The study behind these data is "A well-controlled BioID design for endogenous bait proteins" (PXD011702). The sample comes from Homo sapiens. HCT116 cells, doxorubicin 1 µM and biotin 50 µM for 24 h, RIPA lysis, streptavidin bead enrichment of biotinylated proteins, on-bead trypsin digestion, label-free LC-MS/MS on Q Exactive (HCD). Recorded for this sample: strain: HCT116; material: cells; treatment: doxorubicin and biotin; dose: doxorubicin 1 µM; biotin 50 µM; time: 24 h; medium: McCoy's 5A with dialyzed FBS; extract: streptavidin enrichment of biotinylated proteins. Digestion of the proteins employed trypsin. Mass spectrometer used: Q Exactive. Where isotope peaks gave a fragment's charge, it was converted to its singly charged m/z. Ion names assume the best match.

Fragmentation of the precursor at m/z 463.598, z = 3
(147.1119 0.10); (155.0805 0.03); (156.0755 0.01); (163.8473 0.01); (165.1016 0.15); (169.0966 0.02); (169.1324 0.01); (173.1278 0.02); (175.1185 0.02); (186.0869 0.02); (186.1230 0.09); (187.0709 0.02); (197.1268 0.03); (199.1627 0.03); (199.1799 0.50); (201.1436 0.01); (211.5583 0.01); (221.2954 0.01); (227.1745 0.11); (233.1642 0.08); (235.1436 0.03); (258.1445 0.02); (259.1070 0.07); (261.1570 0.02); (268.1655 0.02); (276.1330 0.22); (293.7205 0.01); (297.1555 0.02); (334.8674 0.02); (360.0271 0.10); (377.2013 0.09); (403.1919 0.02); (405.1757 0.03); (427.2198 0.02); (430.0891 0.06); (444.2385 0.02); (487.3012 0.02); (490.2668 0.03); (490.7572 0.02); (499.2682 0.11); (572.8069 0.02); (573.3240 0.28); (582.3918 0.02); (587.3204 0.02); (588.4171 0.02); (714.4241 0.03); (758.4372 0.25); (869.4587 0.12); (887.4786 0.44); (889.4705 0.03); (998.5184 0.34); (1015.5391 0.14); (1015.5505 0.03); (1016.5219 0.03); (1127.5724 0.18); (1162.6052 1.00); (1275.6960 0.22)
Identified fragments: y1 = 147.11; y3 = 377.20; y5 = 573.32; y7 = 758.44; y8 = 887.48; y8(2+) = 444.24; y9 = 1015.54; y10 = 1162.61; y11 = 1275.70; b2 = 227.17; y2-H2O = 258.14; y9-NH3 = 998.52; y9-H2O(2+) = 499.27; y10-H2O(2+) = 572.81; a2 = 199.18; internal PV-CO = 169.13; internal GK = 186.12; internal EG = 187.07; internal PV = 197.13; internal IF-CO = 233.16; internal IF = 261.16; internal FQ = 276.13; internal FQE = 405.18; internal PVTE = 427.22
Rank 1: LIFQEGKPVTEK, 0.99
Modified residues: none
Intensity explained: 77%
From protein: Lipopolysaccharide-responsive and beige-like anchor protein (LRBA, P50851)
Residues: 1154-1165
Organism: Homo sapiens
Stretches of unproven order: G6-K7, P8-V9, T10-E11